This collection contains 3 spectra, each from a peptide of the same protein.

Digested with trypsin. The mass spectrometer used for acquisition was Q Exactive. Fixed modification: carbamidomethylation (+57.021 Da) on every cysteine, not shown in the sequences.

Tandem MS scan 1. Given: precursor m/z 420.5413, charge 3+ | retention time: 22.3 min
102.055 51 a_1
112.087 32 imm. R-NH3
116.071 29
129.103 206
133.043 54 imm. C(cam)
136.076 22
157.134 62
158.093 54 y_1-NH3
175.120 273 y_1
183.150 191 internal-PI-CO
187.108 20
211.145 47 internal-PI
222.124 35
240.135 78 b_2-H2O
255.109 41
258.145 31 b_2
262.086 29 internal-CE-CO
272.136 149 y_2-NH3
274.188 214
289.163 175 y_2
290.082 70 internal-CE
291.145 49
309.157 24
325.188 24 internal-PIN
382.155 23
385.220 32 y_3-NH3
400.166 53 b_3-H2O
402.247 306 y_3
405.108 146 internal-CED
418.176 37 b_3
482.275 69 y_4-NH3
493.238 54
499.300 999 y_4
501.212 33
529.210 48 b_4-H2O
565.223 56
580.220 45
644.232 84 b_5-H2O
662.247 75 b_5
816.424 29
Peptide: EKCEDVPINR
ID confidence: 99%
Next best: none in contention

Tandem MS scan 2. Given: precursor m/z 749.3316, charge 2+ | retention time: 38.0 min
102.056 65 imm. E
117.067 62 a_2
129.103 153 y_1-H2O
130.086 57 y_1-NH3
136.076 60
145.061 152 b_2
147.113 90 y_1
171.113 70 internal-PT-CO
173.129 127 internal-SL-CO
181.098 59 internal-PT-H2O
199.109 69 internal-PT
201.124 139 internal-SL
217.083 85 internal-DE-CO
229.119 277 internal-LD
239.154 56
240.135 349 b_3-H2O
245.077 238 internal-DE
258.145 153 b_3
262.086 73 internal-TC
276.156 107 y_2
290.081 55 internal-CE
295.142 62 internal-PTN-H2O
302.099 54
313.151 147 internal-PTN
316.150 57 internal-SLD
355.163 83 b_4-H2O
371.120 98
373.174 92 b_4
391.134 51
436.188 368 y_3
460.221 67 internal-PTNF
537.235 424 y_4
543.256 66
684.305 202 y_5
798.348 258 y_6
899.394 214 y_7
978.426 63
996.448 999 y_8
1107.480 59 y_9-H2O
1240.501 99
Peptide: GSLDEPTNFTCEK
ID confidence: 99%
Next best: none in contention

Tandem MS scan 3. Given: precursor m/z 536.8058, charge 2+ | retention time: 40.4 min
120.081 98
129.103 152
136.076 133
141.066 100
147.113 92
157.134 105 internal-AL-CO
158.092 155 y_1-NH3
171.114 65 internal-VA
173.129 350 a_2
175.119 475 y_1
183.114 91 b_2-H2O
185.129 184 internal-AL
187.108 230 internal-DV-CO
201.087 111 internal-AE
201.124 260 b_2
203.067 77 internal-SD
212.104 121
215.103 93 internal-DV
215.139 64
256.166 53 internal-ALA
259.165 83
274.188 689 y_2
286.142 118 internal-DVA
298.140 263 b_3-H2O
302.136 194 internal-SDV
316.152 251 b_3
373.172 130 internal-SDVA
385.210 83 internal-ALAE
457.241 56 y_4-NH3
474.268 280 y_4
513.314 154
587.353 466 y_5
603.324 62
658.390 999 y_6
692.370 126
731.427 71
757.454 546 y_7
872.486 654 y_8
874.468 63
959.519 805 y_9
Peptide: ISDVALAEVR
ID confidence: 99%
Next best: none in contention

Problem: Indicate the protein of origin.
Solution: DNA topoisomerase 1 (topA, A0AA87NPK7, Treponema medium).

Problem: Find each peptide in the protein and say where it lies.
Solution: EKCEDVPINR (109-118), ISDVALAEVR (316-325), GSLDEPTNFTCEK (577-589).

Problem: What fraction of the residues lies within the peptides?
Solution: Sequence coverage is 5% (33 of 709 residues).